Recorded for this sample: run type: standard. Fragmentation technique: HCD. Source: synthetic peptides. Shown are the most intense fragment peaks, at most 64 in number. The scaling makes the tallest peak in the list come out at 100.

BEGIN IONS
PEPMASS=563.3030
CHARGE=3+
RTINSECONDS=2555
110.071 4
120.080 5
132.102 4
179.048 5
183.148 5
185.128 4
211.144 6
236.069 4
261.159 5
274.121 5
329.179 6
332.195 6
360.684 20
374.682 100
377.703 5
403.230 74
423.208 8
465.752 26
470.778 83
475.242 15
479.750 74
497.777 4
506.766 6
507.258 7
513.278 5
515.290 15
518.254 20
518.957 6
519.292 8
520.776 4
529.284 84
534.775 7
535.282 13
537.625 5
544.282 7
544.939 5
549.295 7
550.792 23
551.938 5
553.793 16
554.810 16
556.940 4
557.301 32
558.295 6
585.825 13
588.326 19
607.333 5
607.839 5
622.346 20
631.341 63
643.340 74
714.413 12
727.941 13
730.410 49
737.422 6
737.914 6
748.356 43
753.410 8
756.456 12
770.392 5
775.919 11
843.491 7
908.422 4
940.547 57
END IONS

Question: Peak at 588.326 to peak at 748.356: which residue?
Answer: The match is cysteine (C) with carbamidomethylation: gap 160.030, residue mass 160.031.

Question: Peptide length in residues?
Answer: It contains 14 residues.

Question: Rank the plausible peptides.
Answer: HSLHLC[Carbamidomethyl]PLVIDIRD [99%]

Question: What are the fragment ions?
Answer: b6++ (374.68), b9++ (529.28), y8++ (470.78), y3+ (403.23), b8++ (479.75), b11++ (643.34), y5+ (631.34), y8+ (940.55), y6+ (730.41), b6+ (748.36), parent-H2O+++ (557.30), y9++ (550.79), y4+ (518.25), b5+ (588.33), b4+ (475.24), b10++ (585.83), y13++ (775.92), b7++ (423.21), y7+ (843.49), internal PL (211.14), internal PL-CO (183.15), y10++ M+1 (607.84), y10++ (607.33), internal LC[Carbamidomethyl] (274.12), imm H (110.07)